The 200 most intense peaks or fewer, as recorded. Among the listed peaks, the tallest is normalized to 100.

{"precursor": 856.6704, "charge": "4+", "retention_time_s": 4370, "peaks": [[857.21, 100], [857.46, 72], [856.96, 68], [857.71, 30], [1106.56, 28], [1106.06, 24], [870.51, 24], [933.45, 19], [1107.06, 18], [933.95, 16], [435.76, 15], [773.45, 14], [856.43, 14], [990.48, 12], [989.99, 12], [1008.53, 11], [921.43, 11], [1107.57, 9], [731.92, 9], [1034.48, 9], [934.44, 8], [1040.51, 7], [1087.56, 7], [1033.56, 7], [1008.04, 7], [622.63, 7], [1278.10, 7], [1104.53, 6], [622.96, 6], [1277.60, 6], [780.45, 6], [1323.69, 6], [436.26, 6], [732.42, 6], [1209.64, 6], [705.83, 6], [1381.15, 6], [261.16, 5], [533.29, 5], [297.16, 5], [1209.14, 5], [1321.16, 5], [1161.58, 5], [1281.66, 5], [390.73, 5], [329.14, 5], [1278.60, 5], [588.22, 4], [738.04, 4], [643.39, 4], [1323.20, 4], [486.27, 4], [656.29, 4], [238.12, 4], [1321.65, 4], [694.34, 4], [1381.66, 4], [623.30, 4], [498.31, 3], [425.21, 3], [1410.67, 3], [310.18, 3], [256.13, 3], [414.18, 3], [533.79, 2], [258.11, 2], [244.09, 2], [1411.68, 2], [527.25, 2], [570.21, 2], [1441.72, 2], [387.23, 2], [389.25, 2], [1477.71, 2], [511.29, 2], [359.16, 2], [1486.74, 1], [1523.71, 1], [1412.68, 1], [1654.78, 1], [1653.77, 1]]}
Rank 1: KGEREEMQDAHVILNDITQECNPPSSLITR
Confidence in the match: probable, 90%
Mods: none | Theoretical neutral mass: 3422.6559 Da | Matched intensity: 25% | Bonds covered: 11 of 29 | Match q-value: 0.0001 | Measured neutral mass: 3422.652 Da | Residues the ladder does not order: K1-H11, L14-D16, C21-N22, P24-L27, I28-R30
Annotated peaks: int. QD = 244.09 | int. QE = 258.11 | b3-H2O = 297.16 | int. TQE = 359.16 | y7 2+ = 387.23 | y3 = 389.25 | y8 2+ = 435.76 | y8 2+ isotope = 436.26 | b16 3+ = 622.63 | b16 3+ isotope = 622.96 | b16 3+ 2nd isotope = 623.30 | b11 2+ = 656.29 | b12 2+ = 705.83 | y7 = 773.45 | y8 = 870.51 | b16 2+ = 933.45 | b16 2+ isotope = 933.95 | b16 2+ 2nd isotope = 934.44 | b17 2+ = 989.99 | b18 2+ = 1040.51 | y10 = 1087.56 | b19 2+ = 1104.53 | b22 2+ = 1277.60 | b22 2+ isotope = 1278.10 | b22 2+ 2nd isotope = 1278.60 | b13 = 1523.71
Another precursor seems to contribute: IRLDQDRLPIIEPVINEESEGIDHNIQIR [z=4] - b4 = 498.31 | y5 = 643.39 | y6 = 780.45 | y11 = 1281.66

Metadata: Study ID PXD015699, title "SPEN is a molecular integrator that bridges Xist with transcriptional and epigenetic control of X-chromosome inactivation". This one is from Mus musculus. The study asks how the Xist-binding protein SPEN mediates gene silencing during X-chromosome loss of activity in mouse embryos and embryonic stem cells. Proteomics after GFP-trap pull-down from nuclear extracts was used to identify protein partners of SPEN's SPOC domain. Sample details: material: nuclear extract; extract: GFP-trap immunoprecipitate. Digestion of the proteins employed trypsin. Instrument and fragmentation method: Q Exactive HF-X, HCD.